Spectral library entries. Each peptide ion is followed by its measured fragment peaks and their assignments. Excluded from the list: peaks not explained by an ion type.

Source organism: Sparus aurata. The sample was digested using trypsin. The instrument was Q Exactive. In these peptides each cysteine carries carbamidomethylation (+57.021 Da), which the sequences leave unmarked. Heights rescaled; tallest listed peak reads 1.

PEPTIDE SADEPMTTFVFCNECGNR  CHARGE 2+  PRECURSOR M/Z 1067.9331
159.075 (I=0.16) = b2
175.118 (I=0.27) = y1
201.104 (I=0.17) = internal PM-CO
217.081 (I=0.07) = internal DE-CO
229.099 (I=0.21) = internal PM
245.075 (I=0.27) = internal DE
274.102 (I=0.29) = b3
312.135 (I=0.19) = internal PMT-H2O
330.146 (I=0.21) = internal PMT
506.212 (I=0.19) = y4
578.261 (I=0.08) = internal PMTTF
635.253 (I=0.14) = y5
749.294 (I=0.12) = y6
815.322 (I=0.08) = b8-H2O
866.862 (I=0.23) = y14(2+)
909.323 (I=0.41) = y7
1056.392 (I=1.00) = y8
1155.460 (I=0.57) = y9
1302.521 (I=0.45) = y10
1403.573 (I=0.54) = y11
1504.615 (I=0.38) = y12
1732.711 (I=0.26) = y14
1733.716 (I=0.41) = y14 M+1
ID confidence: confident

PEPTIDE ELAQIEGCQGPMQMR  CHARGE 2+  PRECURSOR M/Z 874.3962
175.118 (I=0.27) = y1
200.102 (I=0.51) = internal AQ
214.153 (I=0.08) = internal QI-CO
215.138 (I=0.30) = a2
225.122 (I=0.18) = b2-H2O
242.148 (I=0.17) = internal QI
243.133 (I=0.24) = b2
296.158 (I=0.18) = b3-H2O
306.157 (I=0.17) = y2
313.185 (I=0.38) = internal LAQ
314.169 (I=0.11) = b3
357.155 (I=0.06) = internal PMQ
424.218 (I=0.19) = b4-H2O
434.215 (I=0.12) = y3
442.227 (I=0.24) = b4
537.304 (I=0.08) = b5-H2O
662.308 (I=0.22) = y5
708.809 (I=0.08) = y12-H2O(2+)
719.327 (I=0.40) = y6
847.385 (I=0.22) = y7
1007.413 (I=0.14) = y8
1064.435 (I=0.87) = y9
1175.465 (I=0.11) = y10-H2O
1176.460 (I=0.12) = y10-NH3
1193.479 (I=1.00) = y10
1306.563 (I=0.46) = y11
1434.623 (I=0.09) = y12
1435.622 (I=0.09) = y12 M+1
1505.658 (I=0.09) = y13
ID confidence: confident

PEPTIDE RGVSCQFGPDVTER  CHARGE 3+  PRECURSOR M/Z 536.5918
112.086 (I=0.09) = immonium R-NH3
120.080 (I=1.00) = immonium F
133.042 (I=0.13) = immonium C(cam)
158.091 (I=0.15) = y1-NH3
175.118 (I=0.69) = y1
270.106 (I=0.09) = internal GPD
358.679 (I=0.17) = y6(2+)
400.228 (I=0.17) = b4
405.206 (I=0.12) = y3
504.274 (I=0.23) = y4
552.748 (I=0.12) = b10(2+)
560.257 (I=0.20) = b5
619.301 (I=0.19) = y5
688.314 (I=0.48) = b6
716.352 (I=0.41) = y6
773.371 (I=0.52) = y7
920.440 (I=0.14) = y8
ID confidence: confident

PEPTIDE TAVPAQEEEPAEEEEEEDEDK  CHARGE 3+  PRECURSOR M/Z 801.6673
169.096 (I=0.35) = internal PA
173.091 (I=1.00) = b2
201.085 (I=0.11) = internal AE
231.096 (I=0.10) = internal EE-CO
241.080 (I=0.46) = internal EE-H2O
244.128 (I=0.06) = y2-H2O
245.075 (I=0.12) = internal ED
258.107 (I=0.11) = internal QE
259.091 (I=0.37) = internal EE
262.138 (I=0.24) = y2
272.159 (I=0.30) = b3
297.154 (I=0.60) = internal PAQ
298.138 (I=0.29) = internal EPA
330.127 (I=0.09) = internal AEE
370.122 (I=0.20) = internal EEE-H2O
373.169 (I=0.16) = y3-H2O
387.149 (I=0.05) = internal QEE
388.132 (I=0.13) = internal EEE
391.180 (I=0.15) = y3
426.196 (I=0.40) = internal PAQE
427.176 (I=0.12) = internal EEPA
506.207 (I=0.30) = y4
555.238 (I=0.27) = internal PAQEE
556.224 (I=0.12) = internal PAEEE
568.307 (I=0.11) = b6
617.237 (I=0.08) = y5-H2O
635.248 (I=0.29) = y5
667.251 (I=0.12) = y11-H2O(2+)
684.279 (I=0.74) = internal PAQEEE
697.348 (I=0.08) = b7
715.772 (I=0.12) = y12-H2O(2+)
724.777 (I=0.37) = y12(2+)
746.280 (I=0.10) = y6-H2O
764.290 (I=0.37) = y6
826.387 (I=0.11) = b8
875.318 (I=0.11) = y7-H2O
893.333 (I=0.46) = y7
937.421 (I=0.06) = b9-H2O
955.431 (I=0.23) = b9
1004.362 (I=0.16) = y8-H2O
1022.373 (I=0.44) = y8
1066.411 (I=0.09) = y18(2+)
1133.405 (I=0.14) = y9-H2O
1151.415 (I=0.39) = y9
1262.447 (I=0.14) = y10-H2O
1280.454 (I=0.31) = y10
1351.498 (I=0.17) = y11
1430.535 (I=0.06) = y12-H2O
1448.545 (I=0.47) = y12
1577.584 (I=0.06) = y13
ID confidence: confident

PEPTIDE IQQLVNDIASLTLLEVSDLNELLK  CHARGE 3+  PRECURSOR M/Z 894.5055
187.143 (I=0.21) = y3(2+)
214.153 (I=0.15) = a2
225.122 (I=0.17) = b2-NH3
242.148 (I=0.65) = b2
260.196 (I=0.34) = y2
300.154 (I=0.19) = internal DIA
341.217 (I=0.14) = internal QLV
357.175 (I=0.27) = internal LNE
370.205 (I=0.40) = b3
373.279 (I=0.16) = y3
483.290 (I=0.30) = b4
582.359 (I=0.26) = b5
616.363 (I=0.20) = y5
696.394 (I=0.22) = b6
729.445 (I=0.16) = y6
811.427 (I=0.40) = b7
844.471 (I=0.51) = y7
924.508 (I=0.15) = b8
931.502 (I=1.00) = y8
1030.570 (I=0.74) = y9
1064.562 (I=0.22) = b10-H2O
1082.575 (I=0.21) = b10
1159.615 (I=0.73) = y10
1272.704 (I=0.47) = y11
1278.689 (I=0.25) = b12-H2O
1486.818 (I=0.14) = y13
ID confidence: confident